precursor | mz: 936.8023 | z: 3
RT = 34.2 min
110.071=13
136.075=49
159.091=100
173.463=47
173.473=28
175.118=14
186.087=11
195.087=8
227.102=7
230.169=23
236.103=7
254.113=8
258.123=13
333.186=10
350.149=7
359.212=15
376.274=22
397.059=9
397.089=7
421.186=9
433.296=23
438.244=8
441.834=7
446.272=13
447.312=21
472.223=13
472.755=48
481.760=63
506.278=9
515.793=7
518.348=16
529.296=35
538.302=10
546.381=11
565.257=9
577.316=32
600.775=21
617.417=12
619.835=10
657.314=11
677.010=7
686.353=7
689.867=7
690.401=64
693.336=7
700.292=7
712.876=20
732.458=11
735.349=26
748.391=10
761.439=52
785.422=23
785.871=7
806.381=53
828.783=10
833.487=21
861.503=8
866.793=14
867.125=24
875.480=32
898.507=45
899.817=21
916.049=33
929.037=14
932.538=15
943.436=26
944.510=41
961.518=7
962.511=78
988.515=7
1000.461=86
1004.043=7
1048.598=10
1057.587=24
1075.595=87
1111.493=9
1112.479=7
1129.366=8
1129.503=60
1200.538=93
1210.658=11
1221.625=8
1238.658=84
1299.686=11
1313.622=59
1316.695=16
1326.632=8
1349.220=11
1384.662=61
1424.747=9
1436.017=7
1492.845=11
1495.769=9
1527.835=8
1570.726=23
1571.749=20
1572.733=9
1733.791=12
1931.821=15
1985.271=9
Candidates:
- [TMT6plex]-EFALANSLYWALAEGHAC[Carbamidomethyl]EISAR - 0.99
Modified residues: a TMT 6/10/11-plex tag on the N-terminus and carbamidomethylation on C18 | Elemental formula: C123[13C]4H191N32[15N]O37S | Calculated mass: 2807.3904 Da | Bond coverage: 20 of 22 | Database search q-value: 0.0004 | Protein's organism: Chaetomium thermophilum | Measured neutral mass: 2807.385 Da | Residues the ladder does not order: C18-E19, S21-A22
Annotated peaks: imm. H = 110.07; imm. Y = 136.08; imm. W = 159.09; y1 = 175.12; internal AN = 186.09; internal GH = 195.09; cleaved tag = 230.17; internal WA = 258.12; y3 = 333.19; internal YW = 350.15; b1 = 359.21; internal YWA = 421.19; y4 = 446.27; y8^2+ = 472.22; b2 = 506.28; y10^2+ = 565.26; b3 = 577.32; y11^2+ = 600.78; y12^2+ = 657.31; b4 = 690.40; y6 = 735.35; b5 = 761.44; y14^2+ = 785.87; y7 = 806.38; b6 = 875.48; y8 = 943.44; b7-H2O = 944.51; b7 = 962.51; y9 = 1000.46; b8-H2O = 1057.59; b8 = 1075.60; y10-H2O = 1111.49; y10-NH3 = 1112.48; y10 = 1129.50; y11 = 1200.54; a9 = 1210.66; b9-NH3 = 1221.63; b9 = 1238.66; y12 = 1313.62; y13 = 1384.66; b10 = 1424.75; b11 = 1495.77; y14 = 1570.73; y15 = 1733.79
Further peaks fit a co-eluting peptide: [TMT6plex]-EPTEVLPSSLPIPEWASEVAAK[TMT6plex]/3 at m/z 936.85, with y1 = 376.27; y2 = 447.31; y3 = 518.35; y4 = 617.42; b4 = 686.35; b5 = 785.42; y6 = 833.49; b6 = 898.51; y10 = 1316.70; b12 = 1492.85

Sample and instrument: Material from Thermochaetoides thermophila was analysed. The sample: strain: CGMCC 3.17990; material: mycelium; medium: CCM medium; time: 3 days growth; temperature: 30, 50 and 55 °C mixed in one TMT set; fraction: 2. Proteolysis was carried out with trypsin. The fragmentation method was HCD, and the measurements were made on Q Exactive Plus.